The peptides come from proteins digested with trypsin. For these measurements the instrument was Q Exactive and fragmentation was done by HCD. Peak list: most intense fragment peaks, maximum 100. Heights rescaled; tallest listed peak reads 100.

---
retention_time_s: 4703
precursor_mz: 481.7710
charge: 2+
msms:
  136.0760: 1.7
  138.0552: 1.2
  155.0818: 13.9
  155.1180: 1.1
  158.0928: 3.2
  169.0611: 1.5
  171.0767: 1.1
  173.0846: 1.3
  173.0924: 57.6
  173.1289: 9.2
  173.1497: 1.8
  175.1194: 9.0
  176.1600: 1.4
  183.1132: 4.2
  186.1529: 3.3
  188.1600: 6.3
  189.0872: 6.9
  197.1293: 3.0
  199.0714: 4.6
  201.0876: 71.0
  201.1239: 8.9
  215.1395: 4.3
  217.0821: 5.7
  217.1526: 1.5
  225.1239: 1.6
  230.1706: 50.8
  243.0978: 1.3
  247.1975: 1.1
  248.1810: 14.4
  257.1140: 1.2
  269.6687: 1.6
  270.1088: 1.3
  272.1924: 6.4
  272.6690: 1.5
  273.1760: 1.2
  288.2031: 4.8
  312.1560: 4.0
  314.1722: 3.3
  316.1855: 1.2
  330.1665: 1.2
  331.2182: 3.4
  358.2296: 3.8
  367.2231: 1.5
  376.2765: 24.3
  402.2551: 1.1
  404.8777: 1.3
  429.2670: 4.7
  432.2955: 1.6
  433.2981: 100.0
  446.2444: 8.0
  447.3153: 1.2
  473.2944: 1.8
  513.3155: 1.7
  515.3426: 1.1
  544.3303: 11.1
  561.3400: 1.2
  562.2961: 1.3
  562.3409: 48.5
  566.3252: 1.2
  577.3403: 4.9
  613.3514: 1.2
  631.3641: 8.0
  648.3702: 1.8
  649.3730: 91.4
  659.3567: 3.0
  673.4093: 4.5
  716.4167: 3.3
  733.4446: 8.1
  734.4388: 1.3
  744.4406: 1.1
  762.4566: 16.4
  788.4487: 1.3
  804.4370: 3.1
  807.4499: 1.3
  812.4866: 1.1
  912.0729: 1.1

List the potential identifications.
AELSEGK[TMT6plex], probability 0.99

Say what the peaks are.
a2 173.0924; internal LS-CO 173.1289; internal LS-H2O 183.1132; internal SE-CO 189.0872; internal SE-H2O 199.0714; b2 201.0876; internal LS 201.1239; internal SE 217.0821; intact tag 230.1706; internal ELS-H2O 312.1560; b3 314.1722; y4-H2O^2+ 316.1855; internal ELS 330.1665; y1 376.2765; y2 433.2981; y3-H2O 544.3303; y3 562.3409; y4-H2O 631.3641; y4 649.3730; y5-H2O 744.4406; y5 762.4566

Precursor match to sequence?
The m/z calculates to 481.7714, so the error is -0.9 ppm.